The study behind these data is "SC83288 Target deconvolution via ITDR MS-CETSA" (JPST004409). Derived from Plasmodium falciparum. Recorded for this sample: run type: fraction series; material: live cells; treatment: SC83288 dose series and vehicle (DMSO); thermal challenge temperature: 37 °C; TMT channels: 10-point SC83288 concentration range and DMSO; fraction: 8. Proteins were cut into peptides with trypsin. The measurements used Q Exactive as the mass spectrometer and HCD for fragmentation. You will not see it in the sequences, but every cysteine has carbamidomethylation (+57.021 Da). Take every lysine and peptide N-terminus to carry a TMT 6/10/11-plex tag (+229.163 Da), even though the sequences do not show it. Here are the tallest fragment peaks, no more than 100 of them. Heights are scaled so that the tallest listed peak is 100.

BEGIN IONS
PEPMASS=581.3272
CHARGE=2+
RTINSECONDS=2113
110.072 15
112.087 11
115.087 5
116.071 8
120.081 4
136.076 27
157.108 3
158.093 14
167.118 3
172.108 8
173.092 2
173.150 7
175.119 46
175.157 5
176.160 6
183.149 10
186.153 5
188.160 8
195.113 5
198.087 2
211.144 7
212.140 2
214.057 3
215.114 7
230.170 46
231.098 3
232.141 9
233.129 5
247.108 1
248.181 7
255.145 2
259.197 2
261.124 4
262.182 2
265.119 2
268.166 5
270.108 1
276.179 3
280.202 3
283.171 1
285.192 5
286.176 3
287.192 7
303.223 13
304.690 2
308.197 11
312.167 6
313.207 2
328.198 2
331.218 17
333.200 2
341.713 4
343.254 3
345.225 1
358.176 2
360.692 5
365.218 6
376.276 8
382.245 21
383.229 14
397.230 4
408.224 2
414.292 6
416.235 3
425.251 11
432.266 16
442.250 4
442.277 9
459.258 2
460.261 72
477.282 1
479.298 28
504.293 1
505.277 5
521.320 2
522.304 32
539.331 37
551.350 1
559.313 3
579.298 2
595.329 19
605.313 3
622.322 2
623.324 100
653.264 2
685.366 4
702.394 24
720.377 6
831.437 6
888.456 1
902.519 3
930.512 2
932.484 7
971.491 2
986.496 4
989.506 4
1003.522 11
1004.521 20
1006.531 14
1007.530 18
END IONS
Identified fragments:
  112.087 Imm-R-NH3
  136.076 Imm-Y
  157.108 y1-H2O
  158.093 y1-NH3
  167.118 internal-PP-CO
  175.119 y1
  183.149 internal-PL-CO
  195.113 internal-PP
  211.144 internal-PL
  215.114 y2-NH3
  230.170 intact tag
  232.141 y2
  233.129 internal-YP-CO
  261.124 internal-YP
  268.166 internal-PLG
  303.223 a1
  308.197 internal-PPL
  328.198 y3-NH3
  331.218 b1
  345.225 y3
  358.176 internal-YPP
  365.218 internal-PPLG
  425.251 y4-NH3
  432.266 a2
  442.250 b2-H2O
  442.277 y4
  460.261 b2
  522.304 y5-NH3
  539.331 y5
  595.329 a3
  605.313 b3-H2O
  623.324 b3
  685.366 y6-NH3
  702.394 y6
  720.377 b4
  831.437 y7
  902.519 a6
  930.512 b6
Proposed sequence: TEYPPLGR
Probability correct: 0.99
Next best: none found
Monoisotopic mass: 1160.6393 Da; Precursor error: +0.5 ppm; Bond coverage: 7 of 7; Residues whose order the peaks leave open: none